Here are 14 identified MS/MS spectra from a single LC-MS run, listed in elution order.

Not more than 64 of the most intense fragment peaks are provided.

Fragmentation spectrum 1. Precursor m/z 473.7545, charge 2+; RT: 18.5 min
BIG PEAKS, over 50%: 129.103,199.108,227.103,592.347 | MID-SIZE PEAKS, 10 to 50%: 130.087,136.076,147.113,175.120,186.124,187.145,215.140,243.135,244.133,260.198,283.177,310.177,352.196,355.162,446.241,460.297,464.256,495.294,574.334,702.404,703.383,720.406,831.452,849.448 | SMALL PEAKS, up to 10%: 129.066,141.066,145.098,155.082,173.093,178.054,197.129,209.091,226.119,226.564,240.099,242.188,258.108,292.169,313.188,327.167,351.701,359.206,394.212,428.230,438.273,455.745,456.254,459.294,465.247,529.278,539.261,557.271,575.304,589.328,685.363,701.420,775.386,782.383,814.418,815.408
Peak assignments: {"y(1)-H2O": 129.103, "y(1)-NH3": 130.087, "imm(Y)": 136.076, "y(1)": 147.113, "y(2)": 310.177, "b(3)": 394.212, "y(3)": 438.273, "precursor-NH3²⁺": 465.247, "b(6)-H2O": 782.383}
Proposed sequence: VFFDKYK
How sure: 90%
Calculated mass: 945.4960 Da
Share of listed intensity explained: 19%
Precursor neutral mass: 945.494 Da

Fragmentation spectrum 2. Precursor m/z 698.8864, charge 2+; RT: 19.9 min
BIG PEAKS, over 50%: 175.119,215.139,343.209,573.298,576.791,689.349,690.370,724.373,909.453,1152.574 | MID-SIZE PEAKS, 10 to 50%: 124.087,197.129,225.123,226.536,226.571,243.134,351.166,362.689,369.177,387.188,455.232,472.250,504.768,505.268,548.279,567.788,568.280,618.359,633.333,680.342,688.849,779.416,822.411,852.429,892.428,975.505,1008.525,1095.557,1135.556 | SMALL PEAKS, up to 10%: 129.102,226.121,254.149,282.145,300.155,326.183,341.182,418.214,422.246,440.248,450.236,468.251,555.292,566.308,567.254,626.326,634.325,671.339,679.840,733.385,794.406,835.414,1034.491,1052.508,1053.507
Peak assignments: {"y(1)": 175.119, "y(10)²⁺": 566.308, "y(6)": 618.359, "y(11)-NH3²⁺": 626.326, "precursor-NH3²⁺": 690.370, "y(7)": 733.385, "b(6)": 779.416, "y(9)": 975.505}
Proposed sequence: KHRIEDALSATR
How sure: 90%
Calculated mass: 1395.7583 Da
Share of listed intensity explained: 15%
Precursor neutral mass: 1395.758 Da

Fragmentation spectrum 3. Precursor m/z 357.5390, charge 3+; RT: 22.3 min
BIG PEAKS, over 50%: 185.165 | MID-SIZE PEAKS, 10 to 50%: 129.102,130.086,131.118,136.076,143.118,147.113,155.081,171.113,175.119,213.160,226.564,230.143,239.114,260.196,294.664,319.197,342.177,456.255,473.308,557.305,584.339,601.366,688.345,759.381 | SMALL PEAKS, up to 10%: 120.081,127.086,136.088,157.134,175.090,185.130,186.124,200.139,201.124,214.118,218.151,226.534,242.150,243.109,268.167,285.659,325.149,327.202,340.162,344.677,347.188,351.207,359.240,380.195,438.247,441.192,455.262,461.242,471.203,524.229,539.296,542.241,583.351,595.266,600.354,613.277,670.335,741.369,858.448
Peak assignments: {"y(1)-H2O": 129.102, "y(1)-NH3": 130.086, "internal VA-CO": 143.118, "y(1)": 147.113, "internal VA": 171.113, "a(2)": 185.165, "y(2)-H2O": 200.139, "y(2)-NH3": 201.124, "b(2)": 213.160, "y(2)": 218.151, "internal TH": 239.114, "y(3)": 319.197, "internal THT": 340.162, "y(6)²⁺": 344.677, "y(7)²⁺": 380.195, "y(4)-H2O": 438.247, "internal AMTH": 441.192, "y(4)": 456.255, "internal MTHT": 471.203, "y(5)-H2O": 539.296, "y(5)": 557.305, "y(6)-H2O": 670.335, "y(6)": 688.345, "y(7)-H2O": 741.369, "y(7)": 759.381, "y(8)": 858.448}
Proposed sequence: VIVAMTHTAK
How sure: 99%
Calculated mass: 1069.5954 Da
Share of listed intensity explained: 55%
Precursor neutral mass: 1069.595 Da

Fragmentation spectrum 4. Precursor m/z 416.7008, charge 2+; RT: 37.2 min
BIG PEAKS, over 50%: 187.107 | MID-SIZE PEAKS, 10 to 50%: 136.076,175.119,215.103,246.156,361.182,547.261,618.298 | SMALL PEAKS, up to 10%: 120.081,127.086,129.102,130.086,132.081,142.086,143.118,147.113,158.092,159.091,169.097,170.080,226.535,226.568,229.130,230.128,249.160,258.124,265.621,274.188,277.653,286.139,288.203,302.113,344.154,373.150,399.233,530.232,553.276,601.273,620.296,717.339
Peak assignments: {"y(1)-NH3": 158.092, "imm(W)": 159.091, "y(1)": 175.119, "a(2)": 187.107, "b(2)": 215.103, "y(2)-NH3": 229.130, "internal AW-CO": 230.128, "y(2)": 246.156, "internal AW": 258.124, "y(4)-NH3²⁺": 265.621, "b(3)": 286.139, "internal WD": 302.113, "y(3)-NH3": 344.154, "y(3)": 361.182, "internal AWD": 373.150, "y(4)-NH3": 530.232, "y(4)": 547.261, "y(5)-NH3": 601.273, "y(5)": 618.298}
Proposed sequence: DVAWDAR
How sure: 99%
Calculated mass: 831.3875 Da
Share of listed intensity explained: 81%
Precursor neutral mass: 831.387 Da

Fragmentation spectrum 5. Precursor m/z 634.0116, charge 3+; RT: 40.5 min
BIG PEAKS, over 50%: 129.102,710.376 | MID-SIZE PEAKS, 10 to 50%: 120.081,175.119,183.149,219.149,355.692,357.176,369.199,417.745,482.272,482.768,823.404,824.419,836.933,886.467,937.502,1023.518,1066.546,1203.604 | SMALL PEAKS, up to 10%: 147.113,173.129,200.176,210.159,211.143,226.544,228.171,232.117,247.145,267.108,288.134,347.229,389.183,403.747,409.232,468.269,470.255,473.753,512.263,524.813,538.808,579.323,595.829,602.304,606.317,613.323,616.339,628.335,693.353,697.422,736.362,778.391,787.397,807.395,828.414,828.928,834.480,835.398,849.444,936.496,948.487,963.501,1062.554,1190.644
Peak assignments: {"y(1)": 175.119, "a(2)": 200.176, "b(2)-H2O": 210.159, "b(2)-NH3": 211.143, "b(2)": 228.171, "internal HE": 267.108, "y(6)²⁺": 355.692, "internal VEQ": 357.176, "y(3)": 369.199, "b(7)-NH3²⁺": 409.232, "b(7)²⁺": 417.745, "b(8)-NH3²⁺": 473.753, "b(9)²⁺": 538.808, "b(10)²⁺": 595.829, "y(10)²⁺": 602.304, "y(5)": 613.323, "precursor-NH3³⁺": 628.335, "y(6)-NH3": 693.353, "b(6)": 697.422, "y(6)": 710.376, "y(13)-H2O²⁺": 778.391, "y(13)²⁺": 787.397, "y(7)-NH3": 807.395, "y(7)": 824.419, "y(14)-NH3²⁺": 828.414, "b(7)": 834.480, "y(14)²⁺": 836.933, "y(15)²⁺": 886.467, "y(8)": 937.502, "y(9)": 1066.546, "b(10)": 1190.644, "y(10)": 1203.604}
Proposed sequence: KVVEQLHELNPMLGHR
How sure: 99%
Calculated mass: 1899.0149 Da
Share of listed intensity explained: 51%
Precursor neutral mass: 1899.013 Da

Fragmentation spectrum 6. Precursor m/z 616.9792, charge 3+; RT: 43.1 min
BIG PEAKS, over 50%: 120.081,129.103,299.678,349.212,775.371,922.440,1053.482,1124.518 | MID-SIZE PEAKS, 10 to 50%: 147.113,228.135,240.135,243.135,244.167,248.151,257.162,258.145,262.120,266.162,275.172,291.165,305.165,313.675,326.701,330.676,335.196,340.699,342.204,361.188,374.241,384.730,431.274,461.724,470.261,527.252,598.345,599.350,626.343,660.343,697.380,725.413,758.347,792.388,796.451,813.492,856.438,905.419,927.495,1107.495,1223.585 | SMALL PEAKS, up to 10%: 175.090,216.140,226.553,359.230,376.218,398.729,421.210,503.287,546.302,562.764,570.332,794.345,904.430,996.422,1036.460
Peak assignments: {"imm(F)": 120.081, "y(1)-H2O": 129.103, "y(1)": 147.113, "y(3)²⁺": 216.140, "b(2)-H2O": 248.151, "y(2)-H2O": 257.162, "y(2)-NH3": 258.145, "internal FN": 262.120, "b(2)": 266.162, "y(2)": 275.172, "b(5)-NH3²⁺": 305.165, "b(5)²⁺": 313.675, "y(5)²⁺": 330.676, "internal FNV": 361.188, "b(7)²⁺": 398.729, "y(3)": 431.274, "y(7)²⁺": 461.724, "y(4)": 546.302, "y(9)²⁺": 562.764, "a(5)": 598.345, "b(5)": 626.343, "y(5)": 660.343, "b(6)": 725.413, "y(6)-NH3": 758.347, "y(6)": 775.371, "y(13)²⁺": 792.388, "b(7)": 796.451, "y(14)²⁺": 856.438, "y(7)-H2O": 904.430, "y(7)-NH3": 905.419, "y(7)": 922.440, "b(8)": 927.495, "y(8)-NH3": 1036.460, "y(8)": 1053.482, "y(9)-NH3": 1107.495, "y(9)": 1124.518, "y(10)": 1223.585}
Proposed sequence: HKFNVVAMFDNDRQK
How sure: 99%
Calculated mass: 1847.9101 Da
Share of listed intensity explained: 66%
Precursor neutral mass: 1847.916 Da

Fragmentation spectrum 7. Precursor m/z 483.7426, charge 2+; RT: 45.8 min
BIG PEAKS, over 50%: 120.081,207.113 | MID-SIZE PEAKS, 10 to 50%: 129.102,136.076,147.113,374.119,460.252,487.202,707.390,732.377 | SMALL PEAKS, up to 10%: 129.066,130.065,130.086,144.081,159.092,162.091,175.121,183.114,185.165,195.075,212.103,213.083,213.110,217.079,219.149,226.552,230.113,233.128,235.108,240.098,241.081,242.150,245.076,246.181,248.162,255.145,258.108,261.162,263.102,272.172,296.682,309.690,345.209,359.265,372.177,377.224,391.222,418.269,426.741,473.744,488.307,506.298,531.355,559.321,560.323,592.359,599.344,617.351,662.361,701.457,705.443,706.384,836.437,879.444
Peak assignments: {"imm(F)": 120.081, "y(1)-H2O": 129.102, "y(1)-NH3": 130.086, "y(1)": 147.113, "a(2)": 207.113, "b(2)": 235.108, "internal DE": 245.076, "y(2)": 246.181, "internal FD": 263.102, "y(3)": 359.265, "internal EEL": 372.177, "internal DEE": 374.119, "internal DEEL": 487.202, "y(4)": 488.307, "y(5)-H2O": 599.344, "y(5)": 617.351, "y(6)": 732.377, "y(7)": 879.444}
Proposed sequence: SFDEELVK
How sure: 99%
Calculated mass: 965.4706 Da
Share of listed intensity explained: 65%
Precursor neutral mass: 965.471 Da

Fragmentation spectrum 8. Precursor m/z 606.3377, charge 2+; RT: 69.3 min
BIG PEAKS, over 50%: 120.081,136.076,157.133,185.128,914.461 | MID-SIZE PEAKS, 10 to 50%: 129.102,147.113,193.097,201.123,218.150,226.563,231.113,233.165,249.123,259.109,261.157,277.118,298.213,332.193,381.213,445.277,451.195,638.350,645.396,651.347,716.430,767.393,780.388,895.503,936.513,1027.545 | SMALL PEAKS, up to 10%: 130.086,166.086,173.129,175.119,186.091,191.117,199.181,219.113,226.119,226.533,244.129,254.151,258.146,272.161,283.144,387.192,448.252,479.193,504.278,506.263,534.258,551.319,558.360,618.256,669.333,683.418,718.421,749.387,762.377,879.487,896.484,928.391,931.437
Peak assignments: {"imm(F)": 120.081, "y(1)-H2O": 129.102, "y(1)-NH3": 130.086, "imm(Y)": 136.076, "y(1)": 147.113, "a(2)": 157.133, "b(2)": 185.128, "y(2)-NH3": 201.123, "y(2)": 218.150, "internal LF-CO": 233.165, "internal FE-CO": 249.123, "internal SGI": 258.146, "internal FE-H2O": 259.109, "internal LF": 261.157, "internal FE": 277.118, "b(3)": 298.213, "y(3)": 381.213, "b(4)": 445.277, "y(5)": 551.319, "y(6)": 638.350, "y(7)-H2O": 749.387, "y(7)": 767.393, "y(8)": 914.461, "y(9)": 1027.545}
Proposed sequence: AILFESGIYAK
How sure: 99%
Calculated mass: 1210.6598 Da
Share of listed intensity explained: 67%
Precursor neutral mass: 1210.661 Da

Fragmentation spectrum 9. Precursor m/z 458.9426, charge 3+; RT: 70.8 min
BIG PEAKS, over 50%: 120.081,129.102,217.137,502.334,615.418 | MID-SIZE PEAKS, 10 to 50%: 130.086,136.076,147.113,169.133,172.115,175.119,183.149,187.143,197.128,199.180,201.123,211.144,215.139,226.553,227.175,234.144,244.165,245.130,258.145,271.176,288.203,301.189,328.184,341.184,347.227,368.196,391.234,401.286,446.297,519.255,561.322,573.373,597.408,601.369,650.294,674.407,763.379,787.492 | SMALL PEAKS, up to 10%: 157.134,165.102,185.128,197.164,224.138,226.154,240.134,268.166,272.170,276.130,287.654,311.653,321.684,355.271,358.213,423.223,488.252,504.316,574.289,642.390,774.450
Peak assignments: {"imm(F)": 120.081, "y(1)-H2O": 129.102, "y(1)-NH3": 130.086, "y(1)": 147.113, "b(3)-H2O²⁺": 169.133, "y(2)-H2O": 226.154, "y(2)": 244.165, "y(5)²⁺": 301.189, "b(3)": 355.271, "y(6)²⁺": 358.213, "y(3)": 391.234, "b(4)": 502.334, "y(4)": 504.316, "b(5)": 573.373, "y(5)": 601.369, "b(6)-H2O": 642.390, "b(7)": 774.450}
Proposed sequence: KLIFASNPLFPK
How sure: 99%
Calculated mass: 1373.8071 Da
Share of listed intensity explained: 38%
Precursor neutral mass: 1373.806 Da
Probable second peptide in the scan: MLIDVLSK [z=2] - y(2) 234.144, b(2) 245.130, y(3) 347.227, y(4) 446.297, y(5) 561.322, y(6) 674.407, y(7) 787.492

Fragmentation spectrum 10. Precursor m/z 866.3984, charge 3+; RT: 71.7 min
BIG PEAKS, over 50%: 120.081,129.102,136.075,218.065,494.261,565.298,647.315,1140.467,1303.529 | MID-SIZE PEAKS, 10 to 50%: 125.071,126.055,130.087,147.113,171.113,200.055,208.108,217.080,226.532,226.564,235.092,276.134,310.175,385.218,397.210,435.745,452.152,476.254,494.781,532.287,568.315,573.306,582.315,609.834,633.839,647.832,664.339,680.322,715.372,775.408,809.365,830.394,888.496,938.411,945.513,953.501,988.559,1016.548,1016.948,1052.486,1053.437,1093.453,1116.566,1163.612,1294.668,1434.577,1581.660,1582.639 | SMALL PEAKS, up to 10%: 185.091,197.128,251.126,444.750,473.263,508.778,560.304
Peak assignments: {"b(2)-NH3²⁺": 120.081, "y(1)-H2O": 129.102, "y(1)-NH3": 130.087, "imm(Y)": 136.075, "y(1)": 147.113, "internal LG": 171.113, "internal PS": 185.091, "internal GAF": 276.134, "y(2)": 310.175, "b(3)": 385.218, "y(3)": 397.210, "b(7)-H2O²⁺": 435.745, "b(7)²⁺": 444.750, "b(8)²⁺": 473.263, "y(4)-H2O": 476.254, "y(4)": 494.261, "b(9)²⁺": 508.778, "b(4)": 532.287, "y(5)": 565.298, "b(10)-H2O²⁺": 573.306, "b(10)²⁺": 582.315, "b(5)": 647.315, "b(11)²⁺": 647.832, "y(6)": 680.322, "b(6)": 775.408, "y(7)": 809.365, "b(14)²⁺": 830.394, "b(7)": 888.496, "y(8)": 938.411, "b(8)": 945.513, "a(9)": 988.559, "b(9)": 1016.548, "b(17)²⁺": 1016.948, "y(9)": 1053.437, "y(10)": 1140.467, "b(10)": 1163.612, "b(11)": 1294.668, "y(11)": 1303.529, "y(12)": 1434.577, "y(13)": 1581.660}
Proposed sequence: RVEFDKLGAFMYSDEEDAPSYK
How sure: 99%
Calculated mass: 2596.1792 Da
Share of listed intensity explained: 70%
Precursor neutral mass: 2596.173 Da

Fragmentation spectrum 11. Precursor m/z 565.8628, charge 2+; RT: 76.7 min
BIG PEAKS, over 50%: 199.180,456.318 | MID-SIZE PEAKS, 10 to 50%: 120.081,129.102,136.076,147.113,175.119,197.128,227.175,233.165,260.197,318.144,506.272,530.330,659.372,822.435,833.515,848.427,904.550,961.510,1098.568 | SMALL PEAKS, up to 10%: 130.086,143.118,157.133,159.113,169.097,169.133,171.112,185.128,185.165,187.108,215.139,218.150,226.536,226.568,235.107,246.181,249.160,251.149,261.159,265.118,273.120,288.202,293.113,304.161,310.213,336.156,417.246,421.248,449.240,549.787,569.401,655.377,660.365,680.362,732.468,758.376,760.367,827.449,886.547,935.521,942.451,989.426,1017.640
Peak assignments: {"y(1)-H2O": 129.102, "y(1)-NH3": 130.086, "imm(Y)": 136.076, "y(1)": 147.113, "internal IA-CO": 157.133, "internal PV-CO": 169.133, "internal IA": 185.128, "internal PV": 197.128, "a(2)": 199.180, "b(2)": 227.175, "y(2)": 260.197, "internal TY": 265.118, "internal IPV": 310.213, "internal ATY-H2O": 318.144, "internal ATY": 336.156, "internal IATY": 449.240, "y(4)": 456.318, "y(5)": 569.401, "y(6)": 732.468, "y(7)": 833.515, "y(8)-H2O": 886.547, "y(8)": 904.550, "y(9)": 1017.640}
Proposed sequence: IIATYIPVLK
How sure: 99%
Calculated mass: 1129.7111 Da
Share of listed intensity explained: 55%
Precursor neutral mass: 1129.711 Da
Probable second peptide in the scan: NM[Oxidation]KLQELYELIER [z=3] - y(1) 175.119, y(2) 304.161, y(3) 417.246, y(4) 530.330, y(5) 659.372, b(6) 760.367, y(6) 822.435, y(7) 935.521

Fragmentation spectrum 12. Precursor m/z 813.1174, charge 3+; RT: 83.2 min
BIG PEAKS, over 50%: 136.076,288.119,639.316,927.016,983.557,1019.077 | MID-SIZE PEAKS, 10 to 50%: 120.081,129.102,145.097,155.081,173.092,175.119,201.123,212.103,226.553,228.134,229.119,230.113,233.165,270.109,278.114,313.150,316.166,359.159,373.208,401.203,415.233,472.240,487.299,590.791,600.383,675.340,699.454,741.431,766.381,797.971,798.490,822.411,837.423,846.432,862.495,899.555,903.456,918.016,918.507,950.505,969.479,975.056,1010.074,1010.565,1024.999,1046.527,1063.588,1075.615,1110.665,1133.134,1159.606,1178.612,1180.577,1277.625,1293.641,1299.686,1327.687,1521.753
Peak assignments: {"a(2)": 145.097, "b(2)-H2O": 155.081, "b(2)": 173.092, "y(1)": 175.119, "internal TV": 201.123, "internal PN": 212.103, "internal DI": 229.119, "b(3)-H2O": 270.109, "b(3)": 288.119, "internal TPN": 313.150, "a(4)": 373.208, "b(4)": 401.203, "b(5)": 472.240, "y(5)": 487.299, "y(6)": 600.383, "y(7)": 699.454, "y(15)²⁺": 741.431, "y(16)²⁺": 797.971, "y(17)²⁺": 862.495, "y(18)-H2O²⁺": 918.016, "y(18)-NH3²⁺": 918.507, "y(18)²⁺": 927.016, "y(19)²⁺": 983.557, "y(20)-H2O²⁺": 1010.074, "y(20)-NH3²⁺": 1010.565, "y(20)²⁺": 1019.077, "y(21)²⁺": 1075.615, "y(11)": 1110.665, "y(22)²⁺": 1133.134, "a(13)": 1299.686, "b(13)": 1327.687, "b(15)-NH3": 1521.753}
Proposed sequence: ATDIALEELGRGTPNTVVLGAIAR
How sure: 99%
Calculated mass: 2436.3336 Da
Share of listed intensity explained: 55%
Precursor neutral mass: 2436.330 Da
Probable second peptide in the scan: FIGSGKLDGNGIPPNFFSDINAR [z=3] - y(6) 675.340, y(7) 822.411, y(8) 969.479, b(11) 1046.527, b(12) 1159.606, y(10) 1180.577, y(11) 1277.625

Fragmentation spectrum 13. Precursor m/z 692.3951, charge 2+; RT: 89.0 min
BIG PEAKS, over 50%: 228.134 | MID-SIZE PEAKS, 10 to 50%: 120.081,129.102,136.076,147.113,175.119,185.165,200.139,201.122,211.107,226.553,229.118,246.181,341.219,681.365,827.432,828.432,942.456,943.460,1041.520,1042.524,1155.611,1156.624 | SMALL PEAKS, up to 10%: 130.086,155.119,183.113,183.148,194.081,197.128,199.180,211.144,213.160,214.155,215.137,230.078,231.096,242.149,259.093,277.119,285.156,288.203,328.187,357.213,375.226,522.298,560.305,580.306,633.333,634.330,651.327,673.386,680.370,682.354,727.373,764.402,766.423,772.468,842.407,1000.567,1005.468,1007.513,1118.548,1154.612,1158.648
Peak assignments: {"y(1)-H2O": 129.102, "y(1)-NH3": 130.086, "y(1)": 147.113, "a(2)": 200.139, "b(2)-NH3": 211.107, "b(2)": 228.134, "b(3)": 285.156, "internal VDL": 328.187, "y(5)": 560.305, "y(6)": 673.386, "y(9)": 1000.567}
Proposed sequence: NLGVDLVLGNLEK
How sure: 99%
Calculated mass: 1382.7769 Da
Share of listed intensity explained: 31%
Precursor neutral mass: 1382.776 Da
Probable second peptide in the scan: VQLVDFGTFEVK [z=2] - y(2) 246.181, b(3) 341.219, y(3) 375.226, y(7) 827.432, y(8) 942.456, b(9) 1007.513, y(9) 1041.520, y(10) 1154.612

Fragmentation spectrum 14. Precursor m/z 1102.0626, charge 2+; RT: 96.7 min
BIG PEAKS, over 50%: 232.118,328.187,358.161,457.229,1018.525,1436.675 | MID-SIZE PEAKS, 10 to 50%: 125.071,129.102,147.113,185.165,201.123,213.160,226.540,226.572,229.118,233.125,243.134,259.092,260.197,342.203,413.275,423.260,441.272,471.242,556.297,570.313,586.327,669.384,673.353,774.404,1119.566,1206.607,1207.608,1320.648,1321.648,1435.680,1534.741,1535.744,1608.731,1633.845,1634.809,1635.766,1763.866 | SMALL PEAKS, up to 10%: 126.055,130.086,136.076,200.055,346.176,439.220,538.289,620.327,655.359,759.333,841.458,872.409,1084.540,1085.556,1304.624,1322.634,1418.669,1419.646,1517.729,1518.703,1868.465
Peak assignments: {"y(1)-H2O": 129.102, "y(1)-NH3": 130.086, "imm(Y)": 136.076, "y(1)": 147.113, "a(2)": 185.165, "internal DL-CO": 201.123, "b(2)": 213.160, "internal DL": 229.118, "internal LE": 243.134, "y(2)": 260.197, "b(3)": 328.187, "internal LEV": 342.203, "internal TPF": 346.176, "internal DLE": 358.161, "a(4)": 413.275, "y(3)": 423.260, "b(4)": 441.272, "internal VDLE": 457.229, "b(5)": 570.313, "y(4)": 586.327, "b(6)": 669.384, "y(5)": 673.353, "internal PFTSYY": 759.333, "y(6)": 774.404, "y(8)": 1018.525, "y(9)": 1119.566, "y(10)": 1206.607, "y(10) 13C": 1207.608, "y(11)": 1320.648, "y(11) 13C": 1321.648, "y(12)": 1435.680, "y(12) 13C": 1436.675, "y(13)-NH3": 1517.729, "y(13)": 1534.741, "y(13) 13C": 1535.744}
Proposed sequence: IVDLEVVDNSTPFTSYYLK
How sure: 99%
Calculated mass: 2202.1096 Da
Share of listed intensity explained: 70%
Precursor neutral mass: 2202.111 Da

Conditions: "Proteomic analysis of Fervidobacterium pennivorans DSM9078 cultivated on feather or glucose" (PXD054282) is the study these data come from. The biological source of the sample is Fervidobacterium pennivorans DSM 9078. Proteins were extracted by bead-beating, briefly run into SDS-PAGE as a single band, alkylated and digested with trypsin. Peptides were analysed on an Orbitrap Exploris 480 in data-dependent mode and quantified by spectral counting. Conditions of this sample: strain: DSM 9078; genome: CP003260. The peptides come from proteins digested with trypsin. Instrument used: Orbitrap Exploris 480.